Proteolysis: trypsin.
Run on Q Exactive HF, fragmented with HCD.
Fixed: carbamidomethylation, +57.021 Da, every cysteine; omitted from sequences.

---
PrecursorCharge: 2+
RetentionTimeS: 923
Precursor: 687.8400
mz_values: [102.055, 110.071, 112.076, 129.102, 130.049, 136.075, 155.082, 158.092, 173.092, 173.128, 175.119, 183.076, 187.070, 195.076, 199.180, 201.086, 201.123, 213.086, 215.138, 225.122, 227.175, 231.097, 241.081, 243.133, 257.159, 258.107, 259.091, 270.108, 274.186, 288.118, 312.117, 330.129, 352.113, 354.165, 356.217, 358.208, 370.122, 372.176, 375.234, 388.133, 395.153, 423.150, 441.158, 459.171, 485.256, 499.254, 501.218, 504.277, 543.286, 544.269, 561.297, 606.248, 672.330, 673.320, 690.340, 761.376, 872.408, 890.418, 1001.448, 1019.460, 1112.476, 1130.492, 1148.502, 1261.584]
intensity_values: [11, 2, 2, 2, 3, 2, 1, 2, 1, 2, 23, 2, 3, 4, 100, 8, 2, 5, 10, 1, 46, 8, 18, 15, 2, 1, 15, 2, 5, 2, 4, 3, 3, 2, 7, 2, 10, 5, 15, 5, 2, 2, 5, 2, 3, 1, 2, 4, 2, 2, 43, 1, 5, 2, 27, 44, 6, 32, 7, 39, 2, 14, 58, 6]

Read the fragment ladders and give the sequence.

The precursor sits at m/z 687.8400 with charge 2+, so the neutral mass is 1373.665 Da.

From a start of water plus a proton (19.018), the y ions read from the C-terminal end:
y1 175.119: +156.101 = R
y2 274.186: +99.067 = V
y3 375.234: +101.048 = T
y4 504.277: +129.043 = E
y5 561.297: +57.020 = G
y6 690.340: +129.043 = E
y7 761.376: +71.036 = A
y8 890.418: +129.042 = E
y9 1019.460: +129.042 = E
y10 1148.502: +129.042 = E
y11 1261.584: +113.082 = L/I
Interval from the last y ion to the full peptide (MH+): 113.09 = L/I

b-ion ladder, read starting at the N-terminus, from a single proton (1.007):
b2 227.175: +226.168 = tentatively L/I + L/I
b3 356.217: +129.042 = E
b4 485.256: +129.039 = E

The matching peptide is LLEEEAEGETVR; 1373.667 Da is its calculated mass. Caveat: nothing in these steps tells L from I.

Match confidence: very strong, 99%
Marked peaks: 102.055 [imm E], 158.092 [y1-NH3], 173.092 [EA-CO internal], 173.128 [TV-CO internal], 175.119 [y1], 183.076 [EA-H2O internal], 187.070 [EG internal], 199.180 [a2], 201.086 [EA internal], 201.123 [TV internal], 213.086 [ET-H2O internal], 215.138 [LE-CO internal], 225.122 [LE-H2O internal], 227.175 [b2], 231.097 [ET internal], 241.081 [EE-H2O internal], 243.133 [LE internal], 257.159 [y2-NH3], 258.107 [AEG internal], 259.091 [EE internal], 270.108 [GET-H2O internal], 274.186 [y2], 288.118 [GET internal], 312.117 [EEA-H2O internal], 330.129 [EEA internal], 354.165 [LEE-H2O internal], 356.217 [b3], 358.208 [y3-NH3], 370.122 [EEE-H2O internal], 372.176 [LEE internal], 375.234 [y3], 388.133 [EEE internal], 459.171 [EEEA internal], 485.256 [b4], 501.218 [LEEE internal], 504.277 [y4], 543.286 [y5-H2O], 544.269 [y5-NH3], 561.297 [y5], 672.330 [y6-H2O], 690.340 [y6], 761.376 [y7], 872.408 [y8-H2O], 890.418 [y8], 1001.448 [y9-H2O], 1019.460 [y9], 1130.492 [y10-H2O], 1148.502 [y10], 1261.584 [y11]